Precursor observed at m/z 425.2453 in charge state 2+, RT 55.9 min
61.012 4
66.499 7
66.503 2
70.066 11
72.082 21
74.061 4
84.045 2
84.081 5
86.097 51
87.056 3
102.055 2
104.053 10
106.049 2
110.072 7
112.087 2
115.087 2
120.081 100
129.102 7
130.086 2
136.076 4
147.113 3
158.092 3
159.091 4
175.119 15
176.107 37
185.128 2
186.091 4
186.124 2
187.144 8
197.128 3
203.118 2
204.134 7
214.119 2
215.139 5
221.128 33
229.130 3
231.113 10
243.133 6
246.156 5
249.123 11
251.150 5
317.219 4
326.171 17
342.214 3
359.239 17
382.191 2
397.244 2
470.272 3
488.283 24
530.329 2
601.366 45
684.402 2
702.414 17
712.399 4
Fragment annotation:
y1: 175.119
y2: 246.156
y3: 359.239
y4: 488.283
y5: 601.366
y6: 702.414
b2: 249.123
y1-NH3: 158.092
y2-NH3: 229.130
y3-NH3: 342.214
y4-H2O: 470.272
y6-H2O: 684.402
b2-H2O: 231.113
a2: 221.128
int LA: 185.128
int TL-CO: 187.144
int TL-H2O: 197.128
int TL: 215.139
int LE: 243.133
imm T: 74.061
imm E-H2O: 84.045
imm L/I: 86.097
imm E: 102.055
imm R-NH3: 112.087
imm F: 120.081
Proposed peptides:
- FTLELAR (confidence 0.99)
PTMs: none
Calculated mass: 848.4756 Da
Precursor error: +0.5 ppm
Matched intensity: 67%
Backbone bonds with an ion: 6 of 6
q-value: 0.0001
Protein match: Tetratricopeptide repeat protein (MXAN_3438, Q1D6T8)
Protein positions: 1227-1233
Observed mass: 848.476 Da
Order taken from the database: none

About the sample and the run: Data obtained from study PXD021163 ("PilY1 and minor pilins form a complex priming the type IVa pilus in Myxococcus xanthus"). Biological source: Myxococcus xanthus DK 1622. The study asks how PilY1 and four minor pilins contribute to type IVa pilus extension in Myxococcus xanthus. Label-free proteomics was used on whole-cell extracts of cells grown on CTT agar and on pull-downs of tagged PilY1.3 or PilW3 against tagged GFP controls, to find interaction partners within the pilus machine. Recorded for this sample: strain: DK1622 derivative. The protease used was trypsin. Recorded on Q Exactive.